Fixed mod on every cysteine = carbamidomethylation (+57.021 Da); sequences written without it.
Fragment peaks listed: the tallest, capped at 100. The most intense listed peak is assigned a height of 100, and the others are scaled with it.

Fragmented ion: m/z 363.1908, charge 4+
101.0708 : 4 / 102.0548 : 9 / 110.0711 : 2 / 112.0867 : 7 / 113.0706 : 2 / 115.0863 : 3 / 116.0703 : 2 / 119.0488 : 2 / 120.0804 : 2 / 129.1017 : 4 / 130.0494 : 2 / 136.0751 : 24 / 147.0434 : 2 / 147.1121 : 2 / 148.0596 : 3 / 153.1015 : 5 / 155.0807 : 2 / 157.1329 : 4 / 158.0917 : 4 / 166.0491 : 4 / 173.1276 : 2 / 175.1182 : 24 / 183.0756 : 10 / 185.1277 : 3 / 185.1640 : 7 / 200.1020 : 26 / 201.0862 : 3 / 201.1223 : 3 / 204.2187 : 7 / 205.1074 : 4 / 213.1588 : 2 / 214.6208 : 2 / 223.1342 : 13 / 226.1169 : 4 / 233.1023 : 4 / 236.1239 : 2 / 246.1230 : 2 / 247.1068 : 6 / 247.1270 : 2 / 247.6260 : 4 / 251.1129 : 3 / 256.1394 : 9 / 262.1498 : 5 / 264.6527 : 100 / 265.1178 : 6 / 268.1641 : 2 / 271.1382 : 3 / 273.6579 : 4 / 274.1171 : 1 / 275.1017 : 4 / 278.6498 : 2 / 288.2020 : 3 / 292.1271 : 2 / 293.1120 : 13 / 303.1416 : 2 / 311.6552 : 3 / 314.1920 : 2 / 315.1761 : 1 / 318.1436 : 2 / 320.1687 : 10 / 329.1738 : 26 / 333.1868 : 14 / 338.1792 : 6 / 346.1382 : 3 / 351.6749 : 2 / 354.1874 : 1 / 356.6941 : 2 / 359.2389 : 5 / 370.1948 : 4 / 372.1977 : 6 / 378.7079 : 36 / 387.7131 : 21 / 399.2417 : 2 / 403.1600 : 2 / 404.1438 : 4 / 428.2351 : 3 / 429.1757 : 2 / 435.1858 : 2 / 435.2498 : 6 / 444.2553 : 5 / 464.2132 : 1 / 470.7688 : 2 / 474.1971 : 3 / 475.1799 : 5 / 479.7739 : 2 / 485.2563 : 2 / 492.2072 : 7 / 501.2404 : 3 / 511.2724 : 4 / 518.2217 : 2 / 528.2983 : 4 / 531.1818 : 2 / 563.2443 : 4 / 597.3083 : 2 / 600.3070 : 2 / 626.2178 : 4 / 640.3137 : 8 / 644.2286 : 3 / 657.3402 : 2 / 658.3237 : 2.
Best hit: AQYEALVETNRR, probability 99%
Molecular formula: C61H100N20O21; Mass error: -2.1 ppm; Explained intensity: 69%; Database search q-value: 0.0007; Measured neutral mass: 1448.734 Da
Fragment ions: 101.07 (immonium Q), 102.05 (immonium E), 112.09 (immonium R-NH3), 136.08 (immonium Y), 157.13 (int AL-CO), 158.09 (y1-NH3+), 175.12 (y1+), 183.08 (b2-NH3+), 185.13 (int AL), 185.16 (int LV-CO), 200.10 (b2+), 201.09 (int EA), 213.16 (int LV), 214.62 (y3-NH3++), 223.13 (y3++), 264.65 (y4-H2O++), 265.12 (int YE-CO), 273.66 (y4++), 275.10 (int YE-H2O), 292.13 (int QY), 293.11 (int YE), 314.19 (y2-NH3+), 329.17 (y5-H2O++), 338.18 (y5++), 346.14 (b3-NH3+), 354.19 (int TNR-H2O), 372.20 (int TNR), 378.71 (y6-H2O++), 387.71 (y6++), 428.24 (y3-NH3+), 435.25 (y7-H2O++), 444.26 (y7++), 464.21 (a4+), 470.77 (y8-H2O++), 474.20 (b4-H2O+), 475.18 (b4-NH3+), 479.77 (y8++), 492.21 (b4+), 501.24 (int ETNR), 528.30 (y4-H2O+), 563.24 (b5+), 657.34 (y5-H2O+), 658.32 (b6-H2O+)

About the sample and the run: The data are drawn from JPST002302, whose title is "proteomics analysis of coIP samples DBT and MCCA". Species: Mus musculus. Conditions of this sample: genotype: wild type; treatment: anti-MCCA antibody pull-down. Digestion was done with trypsin. The spectra come from Q Exactive, and fragmentation was by HCD.